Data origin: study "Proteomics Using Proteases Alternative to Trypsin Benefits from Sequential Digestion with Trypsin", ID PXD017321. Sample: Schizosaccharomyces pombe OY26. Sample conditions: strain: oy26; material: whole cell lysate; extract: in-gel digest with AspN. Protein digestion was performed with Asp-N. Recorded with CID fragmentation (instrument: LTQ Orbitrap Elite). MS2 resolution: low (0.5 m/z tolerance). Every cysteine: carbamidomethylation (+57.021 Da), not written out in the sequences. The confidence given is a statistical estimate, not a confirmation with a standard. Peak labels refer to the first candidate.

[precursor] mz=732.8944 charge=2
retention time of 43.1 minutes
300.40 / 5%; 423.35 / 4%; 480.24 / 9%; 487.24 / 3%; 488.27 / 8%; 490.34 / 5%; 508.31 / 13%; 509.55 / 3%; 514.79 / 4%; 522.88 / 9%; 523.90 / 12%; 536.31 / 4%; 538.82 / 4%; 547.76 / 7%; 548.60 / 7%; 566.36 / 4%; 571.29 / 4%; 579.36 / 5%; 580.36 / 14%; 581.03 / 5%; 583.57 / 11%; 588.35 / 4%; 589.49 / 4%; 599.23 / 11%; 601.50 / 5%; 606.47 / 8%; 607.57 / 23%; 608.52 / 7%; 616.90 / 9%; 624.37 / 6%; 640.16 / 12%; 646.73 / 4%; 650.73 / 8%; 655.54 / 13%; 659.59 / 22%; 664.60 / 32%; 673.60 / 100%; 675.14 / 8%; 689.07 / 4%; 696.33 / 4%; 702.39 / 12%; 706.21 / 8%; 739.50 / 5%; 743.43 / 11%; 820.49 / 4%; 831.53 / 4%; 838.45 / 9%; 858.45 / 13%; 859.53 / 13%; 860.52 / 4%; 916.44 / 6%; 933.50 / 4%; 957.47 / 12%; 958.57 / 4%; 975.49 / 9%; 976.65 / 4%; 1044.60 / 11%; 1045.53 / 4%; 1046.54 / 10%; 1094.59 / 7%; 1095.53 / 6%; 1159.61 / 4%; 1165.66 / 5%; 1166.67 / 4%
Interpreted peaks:
  480.24 a5
  490.34 b5-H2O
  508.31 b5
  522.88 b10++
  579.36 a6
  583.57 y11++
  588.35 y6-H2O
  606.47 y6
  616.90 b12++
  640.16 y12++
  664.60 b13-H2O++
  673.60 b13++
  743.43 y7
  831.53 a8
  858.45 y8
  916.44 b9
  957.47 y9
  958.57 y9 13C
  1044.60 b10
  1045.53 b10 13C
  1094.59 y10
  1165.66 y11
  1166.67 y11 13C
Match: SVIAHVDHGKSTLT
Conf.: confident
Close rivals: nothing close
Chemical formula: C63H105N19O21 | Calculated monoisotopic mass: 1463.7732 Da | Explained intensity: 50% | Protein match: Elongation factor 2 (eft201, O14460) | Species: Schizosaccharomyces pombe | Precursor neutral mass: 1463.774 Da | Specificity: one end was not made by the enzyme